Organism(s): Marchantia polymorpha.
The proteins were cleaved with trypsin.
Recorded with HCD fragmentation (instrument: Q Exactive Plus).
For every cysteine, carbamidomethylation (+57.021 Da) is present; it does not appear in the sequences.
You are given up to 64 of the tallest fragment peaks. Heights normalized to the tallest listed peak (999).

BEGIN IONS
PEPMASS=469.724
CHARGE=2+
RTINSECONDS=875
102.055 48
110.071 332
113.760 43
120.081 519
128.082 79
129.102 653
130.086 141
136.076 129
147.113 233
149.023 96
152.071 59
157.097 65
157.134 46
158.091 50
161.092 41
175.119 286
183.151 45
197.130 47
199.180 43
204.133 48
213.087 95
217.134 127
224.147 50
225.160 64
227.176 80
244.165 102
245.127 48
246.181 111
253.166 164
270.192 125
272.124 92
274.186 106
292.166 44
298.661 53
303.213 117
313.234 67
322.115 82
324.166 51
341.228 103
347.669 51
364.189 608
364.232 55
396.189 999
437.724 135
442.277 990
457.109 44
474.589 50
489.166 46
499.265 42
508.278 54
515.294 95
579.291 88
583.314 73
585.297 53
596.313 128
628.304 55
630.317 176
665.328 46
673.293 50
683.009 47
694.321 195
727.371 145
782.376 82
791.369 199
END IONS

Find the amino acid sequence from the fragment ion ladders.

Charge 2+ and m/z 469.724 put the neutral mass of the precursor at 937.433 Da.

In the y series, reading runs from the C-terminus and begins at water plus a proton (19.018):
y1 175.119: +156.101 = R
y2 303.213: +128.094 = K
y4 579.291: +276.078 = a gap (could be E + M(+15.99), in either order)
y5 694.321: +115.030 = D
y6 791.369: +97.048 = P
What is left from the last y ion to MH+: 147.07 = F

From these steps alone: FPD<gap 276.078>KR.

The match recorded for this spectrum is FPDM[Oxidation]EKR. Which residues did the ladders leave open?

The gap of 276.078 is M[Oxidation]E, calculated 276.078.
Total: 937.433 Da calculated, 937.433 Da from the precursor.

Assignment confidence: 0.98
Labelled peaks: 102.055 (imm. E); 120.081 (imm. F); 158.091 (y1-NH3); 175.119 (y1); 217.134 (a2); 245.127 (b2); 303.213 (y2); 364.189 (y6-CH4SO^2); 396.189 (y6^2); 437.724 (prec-CH4SO^2); 489.166 (PDM[Oxidation]E internal); 515.294 (y4-CH4SO); 579.291 (y4); 630.317 (y5-CH4SO); 694.321 (y5); 727.371 (y6-CH4SO); 791.369 (y6)